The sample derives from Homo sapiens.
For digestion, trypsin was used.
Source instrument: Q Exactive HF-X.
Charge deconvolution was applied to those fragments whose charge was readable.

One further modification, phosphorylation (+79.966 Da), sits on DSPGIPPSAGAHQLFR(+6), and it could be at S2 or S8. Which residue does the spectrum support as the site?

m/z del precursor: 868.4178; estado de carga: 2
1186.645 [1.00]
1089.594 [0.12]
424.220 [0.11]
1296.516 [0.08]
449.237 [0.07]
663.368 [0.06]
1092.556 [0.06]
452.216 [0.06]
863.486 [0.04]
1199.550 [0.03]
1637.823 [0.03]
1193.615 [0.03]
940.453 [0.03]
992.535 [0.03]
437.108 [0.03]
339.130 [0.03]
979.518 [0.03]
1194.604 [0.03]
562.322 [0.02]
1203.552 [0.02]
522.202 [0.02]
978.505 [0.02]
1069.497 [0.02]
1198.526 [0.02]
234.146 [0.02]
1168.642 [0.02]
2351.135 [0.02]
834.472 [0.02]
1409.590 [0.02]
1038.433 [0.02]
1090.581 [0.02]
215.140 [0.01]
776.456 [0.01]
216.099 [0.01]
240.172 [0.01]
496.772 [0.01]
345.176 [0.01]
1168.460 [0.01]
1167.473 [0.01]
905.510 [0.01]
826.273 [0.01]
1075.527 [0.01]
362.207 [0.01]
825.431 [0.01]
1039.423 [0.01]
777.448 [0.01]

The assignment to S2 agrees with y9 at 992.535, y10 at 1089.594 and y11 at 1186.645, while the assignment to S8 does not. DS(ph)PGIPPSAGAHQLFR(+6), with S2 as the site.

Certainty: 99%
Annotation: {"int(SAG)": 216.099, "b4-H3PO4": 339.130, "b4": 437.108, "b5-H3PO4": 452.216, "y9^2": 496.772, "y6": 777.448, "y7": 834.472, "y8": 905.510, "y9": 992.535, "b12-H3PO4": 1069.497, "y10": 1089.594, "b12": 1167.473, "y11-H2O": 1168.642, "y11": 1186.645}